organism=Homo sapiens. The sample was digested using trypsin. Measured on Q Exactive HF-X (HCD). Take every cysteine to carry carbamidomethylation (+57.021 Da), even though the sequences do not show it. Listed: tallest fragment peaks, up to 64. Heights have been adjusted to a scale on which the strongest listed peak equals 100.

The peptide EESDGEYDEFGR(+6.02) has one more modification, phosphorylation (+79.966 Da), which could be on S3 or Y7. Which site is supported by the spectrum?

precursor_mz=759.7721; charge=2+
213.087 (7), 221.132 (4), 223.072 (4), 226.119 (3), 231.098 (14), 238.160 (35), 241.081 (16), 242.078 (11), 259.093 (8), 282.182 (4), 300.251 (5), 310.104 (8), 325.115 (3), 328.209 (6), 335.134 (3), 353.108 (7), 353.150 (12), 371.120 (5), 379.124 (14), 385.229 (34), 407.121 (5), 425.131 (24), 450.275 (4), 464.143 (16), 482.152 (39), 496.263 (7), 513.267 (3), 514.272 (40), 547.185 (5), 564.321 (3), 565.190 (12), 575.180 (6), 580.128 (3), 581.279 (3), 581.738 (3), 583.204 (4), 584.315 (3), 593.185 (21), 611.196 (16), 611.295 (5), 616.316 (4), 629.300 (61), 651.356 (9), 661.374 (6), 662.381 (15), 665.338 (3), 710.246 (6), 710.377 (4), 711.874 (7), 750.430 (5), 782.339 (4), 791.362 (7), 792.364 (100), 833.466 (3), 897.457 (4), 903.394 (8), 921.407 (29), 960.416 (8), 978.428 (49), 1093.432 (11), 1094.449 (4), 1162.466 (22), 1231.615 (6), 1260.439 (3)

For y6 at 792.364, y7 at 921.407 and y8 at 978.428, S3 gives a match and placement on Y7 gives none. The modification is placed on S3, which gives EES(+79.97)DGEYDEFGR(+6.02).

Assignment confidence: 0.99
Identified fragments: 238.160: y2, 385.229: y3, 514.272: y4, 629.300: y5, 792.364: y6, 921.407: y7, 978.428: y8, 259.093: b2, 221.132: y2-NH3, 496.263: y4-H2O, 611.295: y5-H2O, 903.394: y7-H2O, 960.416: y8-H2O, 1162.466: y10-H3PO4, 581.738: y10-H3PO4++, 241.081: b2-H2O, 580.128: b5-H2O, 231.098: a2